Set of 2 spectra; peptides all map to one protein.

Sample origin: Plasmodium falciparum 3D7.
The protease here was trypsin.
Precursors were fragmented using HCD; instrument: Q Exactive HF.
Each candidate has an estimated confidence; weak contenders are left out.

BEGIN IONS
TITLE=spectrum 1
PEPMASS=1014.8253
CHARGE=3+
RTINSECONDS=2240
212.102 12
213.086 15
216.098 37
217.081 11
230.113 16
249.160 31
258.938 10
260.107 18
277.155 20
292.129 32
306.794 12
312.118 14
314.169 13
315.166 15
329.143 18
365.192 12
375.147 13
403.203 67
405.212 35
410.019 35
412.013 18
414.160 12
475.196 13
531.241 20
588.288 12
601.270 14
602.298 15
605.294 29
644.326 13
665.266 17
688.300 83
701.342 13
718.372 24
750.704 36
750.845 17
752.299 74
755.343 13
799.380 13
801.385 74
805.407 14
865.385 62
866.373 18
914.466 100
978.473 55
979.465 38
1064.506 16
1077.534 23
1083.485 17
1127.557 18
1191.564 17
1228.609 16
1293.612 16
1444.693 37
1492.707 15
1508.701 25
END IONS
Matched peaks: 403.203 y3, 665.266 y5, 752.299 y6, 865.385 y7, 978.473 y8, 1077.534 y9, 1191.564 y10, 1508.701 y13, 277.155 b2, 405.212 b3, 605.294 b5, 718.372 b6, 805.407 b7, 1064.506 b9, 1293.612 b11, 601.270 y5-CH4SO, 688.300 y6-CH4SO, 801.385 y7-CH4SO, 914.466 y8-CH4SO, 1444.693 y13-CH4SO, 701.342 b6-NH3, 249.160 a2, 314.169 int. AEL, 315.166 int. TNV, 329.143 int. QAE, 475.196 int. SQMQ
Likeliest peptide: LYQAELSQMQTQISETNVILSM[+15.9949]DNNR
Confidence in the match: 0.99

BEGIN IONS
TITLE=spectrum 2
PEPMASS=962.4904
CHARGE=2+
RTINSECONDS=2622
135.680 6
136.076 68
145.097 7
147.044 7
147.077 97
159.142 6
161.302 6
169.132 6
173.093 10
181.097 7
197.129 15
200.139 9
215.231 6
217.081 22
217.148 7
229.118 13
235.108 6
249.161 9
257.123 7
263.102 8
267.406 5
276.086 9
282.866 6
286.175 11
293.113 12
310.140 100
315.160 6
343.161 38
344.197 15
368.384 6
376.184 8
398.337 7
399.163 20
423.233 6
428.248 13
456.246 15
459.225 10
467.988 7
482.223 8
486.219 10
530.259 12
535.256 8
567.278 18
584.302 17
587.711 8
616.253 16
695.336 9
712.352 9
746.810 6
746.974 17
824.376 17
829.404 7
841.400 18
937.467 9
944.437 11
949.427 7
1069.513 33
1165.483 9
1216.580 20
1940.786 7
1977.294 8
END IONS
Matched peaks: 147.077 y1, 310.140 y2, 229.118 b2, 343.161 b3, 456.246 b4, 584.302 b5, 712.352 b6, 841.400 b7, 1069.513 b9, 1216.580 b10, 293.113 y2-NH3, 567.278 b5-NH3, 695.336 b6-NH3, 824.376 b7-NH3, 937.467 b8-NH3, 315.160 a3, 428.248 a4, 145.097 int. TA-CO, 173.093 int. TA, 235.108 int. DF-CO, 257.123 int. QQ, 263.102 int. DF, 286.175 int. LTA, 376.184 int. IDF, 486.219 int. QEID, 136.076 imm. Y
Likeliest peptide: LDNLQQEIDFLTALYQ
Confidence in the match: 0.99

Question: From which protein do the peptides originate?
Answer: Keratin, type II cytoskeletal 1 (KRT1, P04264, Homo sapiens).

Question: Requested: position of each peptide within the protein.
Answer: LDNLQQEIDFLTALYQ (305-320), LYQAELSQMQTQISETNVILSMDNNR (318-343).

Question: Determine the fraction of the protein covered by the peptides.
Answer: Covered residues: 39/644 (6%).